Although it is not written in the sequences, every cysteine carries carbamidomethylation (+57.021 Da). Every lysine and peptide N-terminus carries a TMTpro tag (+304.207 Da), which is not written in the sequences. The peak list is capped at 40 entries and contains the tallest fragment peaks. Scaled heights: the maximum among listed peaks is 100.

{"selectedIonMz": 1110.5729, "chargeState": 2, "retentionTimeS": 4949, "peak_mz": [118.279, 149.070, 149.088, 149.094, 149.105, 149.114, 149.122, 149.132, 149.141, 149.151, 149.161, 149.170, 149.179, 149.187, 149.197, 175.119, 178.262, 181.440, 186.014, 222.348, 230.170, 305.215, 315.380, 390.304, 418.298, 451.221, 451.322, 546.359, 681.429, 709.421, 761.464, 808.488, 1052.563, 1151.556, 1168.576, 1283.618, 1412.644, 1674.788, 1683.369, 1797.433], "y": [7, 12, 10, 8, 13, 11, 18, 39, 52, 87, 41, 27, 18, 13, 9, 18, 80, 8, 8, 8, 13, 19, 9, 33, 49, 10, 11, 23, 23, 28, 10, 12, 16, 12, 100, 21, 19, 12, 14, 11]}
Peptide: LQYVEDGVYSMQVASAR (0.90)
Elemental formula: C91[13C]7H155N23[15N]2O31S
Mass error: +4.3 ppm
Intensity explained: 41%
Cleavages seen: 7 of 16
Source protein: Cytoskeleton-associated protein 4 (Ckap4, Q8BMK4)
Residues: 393-409
Species: Mus musculus
Precursor neutral mass: 2219.131 Da
Annotated peaks:
175.12 → y1
1168.58 → y11
1283.62 → y12
1412.64 → y13
1674.79 → y15
418.30 → b1
546.36 → b2
709.42 → b3
808.49 → b4
1052.56 → b6
1151.56 → y11-NH3
390.30 → a1
681.43 → a3
305.22 → tag ion

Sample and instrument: Material from Mus musculus was analysed. Sample details: material: heart. The digest was prepared with trypsin. Spectra from Orbitrap Fusion Lumos, fragmentation method HCD.